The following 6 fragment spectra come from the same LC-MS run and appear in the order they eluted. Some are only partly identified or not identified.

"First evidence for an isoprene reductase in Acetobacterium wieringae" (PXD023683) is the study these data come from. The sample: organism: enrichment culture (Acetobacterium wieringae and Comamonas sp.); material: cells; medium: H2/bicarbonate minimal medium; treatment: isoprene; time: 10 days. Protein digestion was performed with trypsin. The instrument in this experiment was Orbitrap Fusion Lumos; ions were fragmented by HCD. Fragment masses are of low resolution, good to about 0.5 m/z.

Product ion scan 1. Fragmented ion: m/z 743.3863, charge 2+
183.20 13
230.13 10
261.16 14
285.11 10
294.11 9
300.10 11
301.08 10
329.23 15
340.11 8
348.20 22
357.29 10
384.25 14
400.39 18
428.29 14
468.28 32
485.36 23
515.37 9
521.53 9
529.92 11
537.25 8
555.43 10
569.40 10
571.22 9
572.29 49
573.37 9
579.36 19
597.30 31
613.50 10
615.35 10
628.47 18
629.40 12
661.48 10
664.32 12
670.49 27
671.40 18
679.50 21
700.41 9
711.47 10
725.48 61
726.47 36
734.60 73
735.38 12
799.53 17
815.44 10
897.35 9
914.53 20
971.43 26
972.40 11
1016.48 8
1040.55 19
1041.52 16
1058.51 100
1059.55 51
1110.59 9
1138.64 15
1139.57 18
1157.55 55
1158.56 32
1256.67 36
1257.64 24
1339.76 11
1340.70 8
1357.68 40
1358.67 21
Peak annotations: b(2) (230.13); y(2) (261.16); b(3) (329.23); y(3) (348.20); y(7)^2 or a(4) (400.39); b(4) (428.29); y(4)-NH3 (468.28); y(4) (485.36); b(5) (515.37); y(10)^2 (529.92); y(5) (572.29); y(5)+i (573.37); y(11)^2 (579.36); b(12)^2 (613.50); y(6) (671.40); y(13)^2 (679.50); precursor-H2O^2 (734.60); y(7) (799.53); b(8) (815.44); b(9) or y(8) (914.53); y(9) (971.43); y(9)+i (972.40); y(10) (1058.51); y(10)+i (1059.55); a(11) (1110.59); b(11) (1138.64); y(11)-H2O (1139.57); y(11) (1157.55); y(11)+i (1158.56); y(12) (1256.67); y(12)+i (1257.64); b(13) (1339.76); y(13) (1357.68); y(13)+i (1358.67)
Proposed peptide: KTVVSGN[Deamidated]QVSHSNK
Conf.: moderate, 80%
Lower-ranked matches: KTVVSGNQ[Deamidated]VSHSNK (very low, 10%)
The fragments leave the site open.

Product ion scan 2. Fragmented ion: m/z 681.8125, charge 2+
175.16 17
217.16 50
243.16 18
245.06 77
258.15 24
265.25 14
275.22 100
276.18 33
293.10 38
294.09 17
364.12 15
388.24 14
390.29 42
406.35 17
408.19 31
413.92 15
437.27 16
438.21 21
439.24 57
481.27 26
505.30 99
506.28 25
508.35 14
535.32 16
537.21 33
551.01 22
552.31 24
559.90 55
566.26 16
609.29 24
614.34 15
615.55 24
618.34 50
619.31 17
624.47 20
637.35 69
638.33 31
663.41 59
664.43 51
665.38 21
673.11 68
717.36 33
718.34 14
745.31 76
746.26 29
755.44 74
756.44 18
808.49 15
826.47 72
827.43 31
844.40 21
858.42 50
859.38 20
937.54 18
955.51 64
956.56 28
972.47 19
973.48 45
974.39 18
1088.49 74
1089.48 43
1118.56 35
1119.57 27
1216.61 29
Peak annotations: a(2) (217.16); b(2) (245.06); y(2)-NH3 (258.15); y(2) (275.22); y(3) (390.29); b(3) (408.19); y(7)^2 (413.92); y(4) (505.30); y(4)+i (506.28); b(4) (537.21); y(9)^2 (559.90); y(5) (618.34); y(5)+i (619.31); y(10)^2 (624.47); precursor-H2O^2 (673.11); b(6) (745.31); b(6)+i (746.26); y(6) (755.44); y(6)+i (756.44); y(7)-H2O (808.49); y(7) (826.47); y(7)+i (827.43); b(7) (858.42); b(7)+i (859.38); y(8)-H2O (937.54); y(8) (955.51); y(8)+i (956.56); b(8) (973.48); b(8)+i (974.39); b(9) (1088.49); b(9)+i (1089.48); y(9) (1118.56); y(9)+i (1119.57); b(10) (1216.61)
Proposed peptide: DEYEAHIN[Deamidated]DKK
Conf.: very high, 98%
Chemical formula: C58H87N15O23

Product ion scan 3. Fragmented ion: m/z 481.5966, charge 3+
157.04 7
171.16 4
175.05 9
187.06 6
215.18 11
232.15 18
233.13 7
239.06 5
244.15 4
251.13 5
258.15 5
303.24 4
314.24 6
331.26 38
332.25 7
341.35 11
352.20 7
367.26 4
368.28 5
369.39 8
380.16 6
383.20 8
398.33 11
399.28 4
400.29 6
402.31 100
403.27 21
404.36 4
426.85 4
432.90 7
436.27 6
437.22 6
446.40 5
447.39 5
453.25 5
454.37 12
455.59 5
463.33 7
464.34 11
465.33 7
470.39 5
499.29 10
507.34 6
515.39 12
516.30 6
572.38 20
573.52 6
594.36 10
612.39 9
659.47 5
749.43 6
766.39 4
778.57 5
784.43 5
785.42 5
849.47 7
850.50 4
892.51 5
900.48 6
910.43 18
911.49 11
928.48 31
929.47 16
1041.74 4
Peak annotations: y(1) (175.05); y(2)-NH3 (215.18); y(2) (232.15); y(5)^2 (258.15); y(3)-NH3 (314.24); y(3) (331.26); b(3) (398.33); b(3)+i (399.28); y(4) (402.31); y(4)+i (403.27); b(8)^2 (436.27); b(4) (499.29); y(5) (515.39); y(6) (572.38); y(6)+i (573.52); b(5)-H2O (594.36); b(5) (612.39); y(7) (659.47); b(7)-H2O (766.39); b(7) (784.43); b(9)-H2O (910.43); b(9)-H2O+i (911.49); b(9) (928.48); b(9)+i (929.47)
Proposed peptide: FLHTLN[Deamidated]GSGLAVGR
Conf.: high, 95%
Chemical formula: C64H103N19O19

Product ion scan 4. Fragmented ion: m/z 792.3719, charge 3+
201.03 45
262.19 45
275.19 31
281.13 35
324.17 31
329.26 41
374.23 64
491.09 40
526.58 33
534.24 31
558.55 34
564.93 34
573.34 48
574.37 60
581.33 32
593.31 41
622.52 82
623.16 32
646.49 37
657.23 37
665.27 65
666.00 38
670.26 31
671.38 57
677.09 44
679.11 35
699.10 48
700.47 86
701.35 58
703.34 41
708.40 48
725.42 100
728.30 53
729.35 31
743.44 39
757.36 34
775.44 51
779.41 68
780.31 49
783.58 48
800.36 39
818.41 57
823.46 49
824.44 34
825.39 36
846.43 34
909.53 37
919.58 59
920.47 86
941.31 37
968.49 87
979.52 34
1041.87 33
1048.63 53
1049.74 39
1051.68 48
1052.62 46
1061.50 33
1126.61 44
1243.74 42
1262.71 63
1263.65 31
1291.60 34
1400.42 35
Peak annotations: y(2) (262.19); b(5)^2 (329.26); y(5) (593.31); b(5) (657.23); y(12)^2 (677.09); b(12)^2 (699.10); y(6) (708.40); y(13)^2 (725.42); b(6) (728.30); b(6)+i (729.35); y(7) (779.41); b(7) (825.39); y(9) (979.52); y(10) (1126.61)
Proposed peptide: YIQHDAPTPPEFSLADMEASR
Conf.: very high, 99%
Chemical formula: C104H155N27O35S

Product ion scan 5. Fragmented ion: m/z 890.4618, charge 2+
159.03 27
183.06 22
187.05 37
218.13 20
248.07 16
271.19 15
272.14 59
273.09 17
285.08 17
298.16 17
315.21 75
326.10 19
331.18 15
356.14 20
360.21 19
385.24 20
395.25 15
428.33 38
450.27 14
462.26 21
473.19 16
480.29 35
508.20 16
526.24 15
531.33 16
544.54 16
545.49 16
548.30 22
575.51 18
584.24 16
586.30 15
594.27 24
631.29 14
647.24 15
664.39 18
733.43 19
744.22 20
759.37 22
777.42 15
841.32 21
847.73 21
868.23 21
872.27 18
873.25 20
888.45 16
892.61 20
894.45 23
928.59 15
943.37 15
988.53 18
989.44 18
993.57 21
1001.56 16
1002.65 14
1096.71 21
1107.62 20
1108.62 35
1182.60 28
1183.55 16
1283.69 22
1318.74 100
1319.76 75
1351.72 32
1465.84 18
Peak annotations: b(2) (187.05); y(2) (218.13); b(3)-NH3 (298.16); b(3) (315.21); y(3) (331.18); b(4) (462.26); a(5) (531.33); y(6) (664.39); y(13)^2 (733.43); a(7) (759.37); y(8) (894.45); y(9) (993.57); y(10) (1108.62); y(12) (1318.74); y(12)+i (1319.76); y(13) (1465.84)
Proposed peptide: SVQFPIDVTEADFIAK
Conf.: very high, 99%
Chemical formula: C82H126N18O26

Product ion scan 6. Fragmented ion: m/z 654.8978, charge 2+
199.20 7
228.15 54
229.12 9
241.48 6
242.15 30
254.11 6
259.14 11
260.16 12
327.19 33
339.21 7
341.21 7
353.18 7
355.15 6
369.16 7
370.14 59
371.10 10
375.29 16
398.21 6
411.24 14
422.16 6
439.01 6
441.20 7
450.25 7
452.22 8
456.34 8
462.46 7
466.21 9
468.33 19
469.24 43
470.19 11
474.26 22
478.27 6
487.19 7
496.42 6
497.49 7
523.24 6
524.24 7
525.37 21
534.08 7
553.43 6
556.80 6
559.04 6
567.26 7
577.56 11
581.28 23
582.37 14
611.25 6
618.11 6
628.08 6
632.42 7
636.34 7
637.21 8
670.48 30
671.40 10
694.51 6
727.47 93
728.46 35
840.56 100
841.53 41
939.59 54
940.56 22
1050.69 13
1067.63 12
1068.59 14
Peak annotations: b(2) (242.15); y(2) (260.16); b(3)-NH3 (353.18); b(3) (370.14); b(3)+i (371.10); y(3) (375.29); a(4) (441.20); b(4)-NH3 (452.22); y(4)-H2O (456.34); b(4) (469.24); b(4)+i (470.19); y(4) (474.26); y(10)-H2O^2 (525.37); b(5) (582.37); y(6) (670.48); y(6)+i (671.40); y(7) (727.47); y(7)+i (728.46); y(8) (840.56); y(8)+i (841.53); y(9) (939.59); y(9)+i (940.56); y(10)-NH3 (1050.69); y(10) (1067.63)
Proposed peptide: [Carbamyl]-VVQVIGPVVDIK
Conf.: moderate, 80%
Lower-ranked matches: something unlisted (very low, 20%)